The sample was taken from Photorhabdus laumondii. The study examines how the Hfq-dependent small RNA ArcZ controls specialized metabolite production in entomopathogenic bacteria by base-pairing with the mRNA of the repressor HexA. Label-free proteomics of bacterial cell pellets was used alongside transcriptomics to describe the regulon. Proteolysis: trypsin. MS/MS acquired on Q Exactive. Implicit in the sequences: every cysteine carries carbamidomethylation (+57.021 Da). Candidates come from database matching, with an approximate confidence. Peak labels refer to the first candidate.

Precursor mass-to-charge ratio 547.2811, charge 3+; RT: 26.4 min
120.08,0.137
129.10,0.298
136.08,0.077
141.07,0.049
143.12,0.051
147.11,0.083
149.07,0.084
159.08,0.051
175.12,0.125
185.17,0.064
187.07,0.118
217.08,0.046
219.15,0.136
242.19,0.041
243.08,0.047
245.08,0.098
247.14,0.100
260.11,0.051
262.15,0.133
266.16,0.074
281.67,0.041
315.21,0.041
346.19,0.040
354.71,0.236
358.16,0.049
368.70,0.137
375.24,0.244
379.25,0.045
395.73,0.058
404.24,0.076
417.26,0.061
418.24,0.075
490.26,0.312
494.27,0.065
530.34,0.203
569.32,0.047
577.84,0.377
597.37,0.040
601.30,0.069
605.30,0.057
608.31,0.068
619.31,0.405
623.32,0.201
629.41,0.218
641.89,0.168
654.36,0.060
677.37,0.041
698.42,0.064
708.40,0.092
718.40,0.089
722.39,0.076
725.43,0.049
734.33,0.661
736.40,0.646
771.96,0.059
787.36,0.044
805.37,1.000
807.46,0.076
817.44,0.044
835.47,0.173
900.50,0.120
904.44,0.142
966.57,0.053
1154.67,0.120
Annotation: y7+ (805.37); y6+ (734.33); b6+ (736.40); y5+ (619.31); y4+ (490.26); y3+ (375.24); b5+ (623.32); b7+ (835.47); y8+ (904.44); b6++ (368.70); y2+ (262.15); y1+ (175.12); internal AD (187.07); internal DE (245.08); a6+ (708.40); a7+ (807.46); b7++ (418.24); b2+ (266.16); y5-H2O+ (601.30); b4+ (494.27); b5-H2O+ (605.30); internal AD-CO (159.08); internal LDE (358.16); internal DE-CO (217.08); b3+ (379.25); y7-H2O+ (787.36)
Best candidate: KHLDELVADEDLSR (almost certain, 99%)
Precursor error: +0.1 ppm | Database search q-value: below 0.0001 | Protein match: ATP-dependent protease ATPase subunit HslU (hslU, Q7MYC1) | Protein's organism: Photorhabdus laumondii | Measured neutral mass: 1638.821 Da
Probable second peptide in the scan: VFIKPGSGNIVINKR (3+, m/z 548.00): b2+ (247.14); y3+ (417.26); y4+ (530.34); y5+ (629.41); b9+ (900.50); y11+ (1154.67)